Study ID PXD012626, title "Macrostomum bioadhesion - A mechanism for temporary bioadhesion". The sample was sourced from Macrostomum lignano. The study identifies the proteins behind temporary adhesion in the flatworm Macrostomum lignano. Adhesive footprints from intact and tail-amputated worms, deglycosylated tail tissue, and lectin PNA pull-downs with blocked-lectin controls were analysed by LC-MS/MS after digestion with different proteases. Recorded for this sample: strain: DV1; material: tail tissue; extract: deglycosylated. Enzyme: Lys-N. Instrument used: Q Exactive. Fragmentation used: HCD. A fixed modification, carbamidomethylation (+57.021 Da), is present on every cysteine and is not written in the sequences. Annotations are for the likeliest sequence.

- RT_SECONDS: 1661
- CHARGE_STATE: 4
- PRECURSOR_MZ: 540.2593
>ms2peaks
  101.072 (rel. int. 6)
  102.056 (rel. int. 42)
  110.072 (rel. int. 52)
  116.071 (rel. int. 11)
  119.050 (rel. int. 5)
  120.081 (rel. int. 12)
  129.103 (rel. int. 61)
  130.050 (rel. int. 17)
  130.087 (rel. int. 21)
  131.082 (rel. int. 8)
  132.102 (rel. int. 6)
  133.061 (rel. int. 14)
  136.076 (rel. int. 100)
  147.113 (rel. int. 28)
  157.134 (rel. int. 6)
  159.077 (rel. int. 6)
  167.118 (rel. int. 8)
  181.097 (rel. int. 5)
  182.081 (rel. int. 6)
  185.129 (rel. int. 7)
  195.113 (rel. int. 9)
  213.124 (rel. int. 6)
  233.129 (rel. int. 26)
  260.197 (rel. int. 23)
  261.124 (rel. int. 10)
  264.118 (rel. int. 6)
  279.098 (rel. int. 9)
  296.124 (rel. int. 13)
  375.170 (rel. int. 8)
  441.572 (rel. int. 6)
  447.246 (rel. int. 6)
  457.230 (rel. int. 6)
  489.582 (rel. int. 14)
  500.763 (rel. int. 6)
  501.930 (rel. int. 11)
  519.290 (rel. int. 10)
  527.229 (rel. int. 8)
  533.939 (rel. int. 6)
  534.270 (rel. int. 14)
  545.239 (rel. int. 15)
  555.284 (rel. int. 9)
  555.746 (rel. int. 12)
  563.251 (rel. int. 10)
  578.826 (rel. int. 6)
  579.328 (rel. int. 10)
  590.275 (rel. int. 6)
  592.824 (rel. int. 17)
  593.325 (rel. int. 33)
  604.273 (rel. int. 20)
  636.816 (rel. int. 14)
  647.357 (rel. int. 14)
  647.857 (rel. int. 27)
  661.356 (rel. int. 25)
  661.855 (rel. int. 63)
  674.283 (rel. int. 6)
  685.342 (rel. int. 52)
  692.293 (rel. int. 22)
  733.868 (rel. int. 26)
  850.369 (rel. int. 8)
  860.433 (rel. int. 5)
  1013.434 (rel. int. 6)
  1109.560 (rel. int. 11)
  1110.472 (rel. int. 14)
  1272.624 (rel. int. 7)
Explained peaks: 102.056 [imm. E], 129.103 [y(1)-H2O], 130.087 [y(1)-NH3], 136.076 [imm. Y], 147.113 [y(1)], 260.197 [y(2)], 375.170 [b(3)], 447.246 [y(7)²⁺], 457.230 [y(11)³⁺], 489.582 [y(12)³⁺], 545.239 [b(5)-H2O], 555.284 [y(9)²⁺], 563.251 [b(5)], 636.816 [y(10)²⁺], 674.283 [b(6)-H2O], 685.342 [y(11)²⁺], 692.293 [b(6)], 733.868 [y(12)²⁺], 1109.560 [y(9)], 1272.624 [y(10)]
First choice: KMDSTEPPYSEARYNEIK (prob. 99%)
Modifications: none
Precursor mass error: +1.5 ppm
Intensity explained: 46%
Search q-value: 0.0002
Order not fixed by the main ion series: K1-D3, S4-T5, S10-E11, A12-E16